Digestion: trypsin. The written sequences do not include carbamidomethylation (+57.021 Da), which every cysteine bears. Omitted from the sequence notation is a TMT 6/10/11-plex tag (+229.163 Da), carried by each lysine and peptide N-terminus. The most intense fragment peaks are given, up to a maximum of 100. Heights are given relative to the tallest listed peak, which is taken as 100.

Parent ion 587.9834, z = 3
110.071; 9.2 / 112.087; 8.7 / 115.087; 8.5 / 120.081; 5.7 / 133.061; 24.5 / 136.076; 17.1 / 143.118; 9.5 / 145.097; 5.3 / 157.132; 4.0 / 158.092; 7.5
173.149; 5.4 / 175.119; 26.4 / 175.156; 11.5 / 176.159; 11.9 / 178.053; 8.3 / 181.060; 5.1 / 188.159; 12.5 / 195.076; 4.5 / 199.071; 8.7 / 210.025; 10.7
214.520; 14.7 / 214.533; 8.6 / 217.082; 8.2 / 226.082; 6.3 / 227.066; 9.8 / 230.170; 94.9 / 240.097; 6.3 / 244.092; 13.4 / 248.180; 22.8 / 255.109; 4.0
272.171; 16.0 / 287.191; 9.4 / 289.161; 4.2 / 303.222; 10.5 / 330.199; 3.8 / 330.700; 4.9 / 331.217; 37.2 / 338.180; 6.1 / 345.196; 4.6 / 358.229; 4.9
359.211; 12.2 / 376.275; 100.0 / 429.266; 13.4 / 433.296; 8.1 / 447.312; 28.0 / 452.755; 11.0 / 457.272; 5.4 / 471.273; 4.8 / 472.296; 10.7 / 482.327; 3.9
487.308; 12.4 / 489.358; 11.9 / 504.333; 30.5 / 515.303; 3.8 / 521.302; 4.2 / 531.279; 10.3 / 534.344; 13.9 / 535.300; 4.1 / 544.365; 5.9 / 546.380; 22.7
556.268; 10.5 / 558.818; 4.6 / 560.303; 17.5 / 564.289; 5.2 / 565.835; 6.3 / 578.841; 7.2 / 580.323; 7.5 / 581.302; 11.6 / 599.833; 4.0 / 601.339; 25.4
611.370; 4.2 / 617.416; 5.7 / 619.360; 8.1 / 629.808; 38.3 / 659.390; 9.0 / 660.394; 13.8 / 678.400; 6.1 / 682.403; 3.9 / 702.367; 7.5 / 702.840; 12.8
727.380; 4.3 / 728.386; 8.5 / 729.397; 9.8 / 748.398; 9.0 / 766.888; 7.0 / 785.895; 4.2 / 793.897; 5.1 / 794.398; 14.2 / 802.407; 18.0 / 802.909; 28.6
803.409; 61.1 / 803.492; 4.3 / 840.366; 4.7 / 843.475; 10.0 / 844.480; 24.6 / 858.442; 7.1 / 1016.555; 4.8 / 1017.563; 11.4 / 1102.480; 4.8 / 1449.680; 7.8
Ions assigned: 376.275 y1, 504.333 y2, 619.360 y3, 748.398 y4, 452.755 y5++, 581.302 y7++, 702.367 y9++, 359.211 b1, 472.296 b2, 601.339 b3, 729.397 b4, 858.442 b5, 629.808 b8++, 487.308 y2-NH3, 331.217 a1, 112.087 immonium R-NH3, 230.170 tag ion
Top candidate: ELEQEREDQK (prob. 0.99)
Molecular formula: C68[13C]8H126N18[15N]2O27 | Precursor mass error: -1.5 ppm | Bonds covered: 9 of 9 | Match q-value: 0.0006 | Source protein: Survival of motor neuron-related-splicing factor 30 (SMNDC1, O75940)